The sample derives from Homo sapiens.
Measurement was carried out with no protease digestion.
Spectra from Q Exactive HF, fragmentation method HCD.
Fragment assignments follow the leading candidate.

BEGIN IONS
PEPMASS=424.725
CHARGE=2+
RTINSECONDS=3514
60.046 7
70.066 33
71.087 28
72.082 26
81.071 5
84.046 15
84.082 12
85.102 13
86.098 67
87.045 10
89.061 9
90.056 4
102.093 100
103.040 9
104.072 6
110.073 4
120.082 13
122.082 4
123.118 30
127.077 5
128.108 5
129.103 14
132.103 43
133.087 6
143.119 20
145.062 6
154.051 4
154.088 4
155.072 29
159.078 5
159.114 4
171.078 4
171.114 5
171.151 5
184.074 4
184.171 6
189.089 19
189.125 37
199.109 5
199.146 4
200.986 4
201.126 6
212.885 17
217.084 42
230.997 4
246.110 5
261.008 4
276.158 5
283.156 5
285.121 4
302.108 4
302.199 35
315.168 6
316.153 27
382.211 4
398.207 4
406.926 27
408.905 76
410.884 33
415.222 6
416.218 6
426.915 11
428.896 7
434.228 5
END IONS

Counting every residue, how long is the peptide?
Residue count: 9.

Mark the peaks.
{"132.103": "y1", "189.125": "y2", "276.158": "y3", "434.228": "y5", "217.084": "b2", "316.153": "b3", "415.222": "b4", "171.114": "y2-18", "315.168": "y4-18", "60.046": "a1", "189.089": "a2", "246.110": "internal-TGS", "72.082": "imm(V)", "84.046": "imm(E-18)", "86.098": "imm(L/I)"}

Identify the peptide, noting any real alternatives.
1. SEVVTGSGL (0.99)

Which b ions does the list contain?
b2, b3 and b4.

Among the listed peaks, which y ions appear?
y1, y2, y3 and y5.

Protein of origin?
Cytoplasmic FMR1-interacting protein 2 (CYFIP2, Q96F07), residues 369 to 377.

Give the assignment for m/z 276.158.
At m/z 276.158: y3, corresponding to the last 3 residues (SGL), charge 1+.